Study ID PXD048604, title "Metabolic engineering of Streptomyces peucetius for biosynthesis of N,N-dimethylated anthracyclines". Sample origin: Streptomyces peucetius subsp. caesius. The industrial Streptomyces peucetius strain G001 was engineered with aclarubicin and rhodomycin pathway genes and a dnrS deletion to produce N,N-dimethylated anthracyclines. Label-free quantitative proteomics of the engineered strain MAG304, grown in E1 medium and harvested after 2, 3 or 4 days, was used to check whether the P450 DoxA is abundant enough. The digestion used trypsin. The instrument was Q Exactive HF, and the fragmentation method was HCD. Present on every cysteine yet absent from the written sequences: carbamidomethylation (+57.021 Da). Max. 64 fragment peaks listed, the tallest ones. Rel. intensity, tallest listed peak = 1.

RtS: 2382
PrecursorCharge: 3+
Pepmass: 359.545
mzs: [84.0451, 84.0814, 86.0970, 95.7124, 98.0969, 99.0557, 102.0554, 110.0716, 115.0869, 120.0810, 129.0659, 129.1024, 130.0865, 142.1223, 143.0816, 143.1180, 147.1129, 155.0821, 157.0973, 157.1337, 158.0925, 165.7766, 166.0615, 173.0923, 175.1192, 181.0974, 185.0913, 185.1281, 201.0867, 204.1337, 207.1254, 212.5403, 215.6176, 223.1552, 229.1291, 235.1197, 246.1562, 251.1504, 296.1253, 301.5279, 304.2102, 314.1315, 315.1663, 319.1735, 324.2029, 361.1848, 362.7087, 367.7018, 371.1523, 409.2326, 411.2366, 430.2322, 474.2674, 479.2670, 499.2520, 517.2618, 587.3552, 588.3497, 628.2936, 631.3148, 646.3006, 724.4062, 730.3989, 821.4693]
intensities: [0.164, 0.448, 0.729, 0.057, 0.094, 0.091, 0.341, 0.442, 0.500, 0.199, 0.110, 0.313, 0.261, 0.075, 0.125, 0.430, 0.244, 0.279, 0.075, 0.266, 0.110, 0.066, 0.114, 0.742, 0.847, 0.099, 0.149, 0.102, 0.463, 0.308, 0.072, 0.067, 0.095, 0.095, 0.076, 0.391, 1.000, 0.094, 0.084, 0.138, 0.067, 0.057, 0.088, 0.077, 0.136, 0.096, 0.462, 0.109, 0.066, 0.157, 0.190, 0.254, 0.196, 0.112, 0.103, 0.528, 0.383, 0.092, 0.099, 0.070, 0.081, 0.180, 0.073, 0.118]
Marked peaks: 175.1192 [y1 +R]; 246.1562 [y2 +A]; 361.1848 [y3 +D]; 181.0974 [y3++]; 474.2674 [y4 +L]; 587.3552 [y5 +L]; 724.4062 [y6 +H]; 362.7087 [y6++]; 821.4693 [y7 +P]; 411.2366 [y7++]; 143.0816 [b2 +AA]; 158.0925 [y1-NH3]; 229.1291 [y2-NH3]; 115.0869 [a2]; 86.0970 [imm L/I]; 110.0716 [imm H]
Suggested sequence: AALPHLLDAR 0.99
Modified residues: none; Monoisotopic mass: 1075.6138 Da; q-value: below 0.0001